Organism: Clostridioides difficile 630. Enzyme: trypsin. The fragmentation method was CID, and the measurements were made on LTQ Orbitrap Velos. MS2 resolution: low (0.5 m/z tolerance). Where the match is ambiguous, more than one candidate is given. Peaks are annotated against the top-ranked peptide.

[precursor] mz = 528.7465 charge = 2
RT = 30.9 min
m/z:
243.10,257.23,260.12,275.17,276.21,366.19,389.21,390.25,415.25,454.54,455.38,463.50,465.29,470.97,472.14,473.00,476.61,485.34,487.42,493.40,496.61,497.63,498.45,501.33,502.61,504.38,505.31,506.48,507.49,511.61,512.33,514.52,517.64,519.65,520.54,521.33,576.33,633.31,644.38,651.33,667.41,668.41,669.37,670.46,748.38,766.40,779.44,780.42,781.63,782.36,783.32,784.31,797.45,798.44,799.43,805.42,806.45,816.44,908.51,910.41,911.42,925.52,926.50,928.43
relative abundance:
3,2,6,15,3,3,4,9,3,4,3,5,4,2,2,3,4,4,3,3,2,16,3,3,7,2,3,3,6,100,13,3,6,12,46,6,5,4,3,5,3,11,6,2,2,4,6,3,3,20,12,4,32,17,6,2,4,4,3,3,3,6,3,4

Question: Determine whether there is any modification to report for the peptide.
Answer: No reportable modification.

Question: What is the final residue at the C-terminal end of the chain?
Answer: K, lysine.

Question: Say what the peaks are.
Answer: b2-NH3 = 243.10 | y2-H2O = 257.23 | b2 = 260.12 | y2 = 275.17 | b3 = 389.21 | y3 = 390.25 | prec-H2O++ = 519.65 | y5-NH3 = 651.33 | b5 = 667.41 | y5 = 668.41 | y5 isotope = 669.37 | y6-H2O = 779.44 | b6 = 782.36 | b6 isotope = 783.32 | y6 = 797.45 | y6 isotope = 798.44 | y7-NH3 = 908.51 | b7 = 910.41 | y7 = 925.52 | y7 isotope = 926.50

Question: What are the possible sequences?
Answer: MQEFMDKK - confident, 99%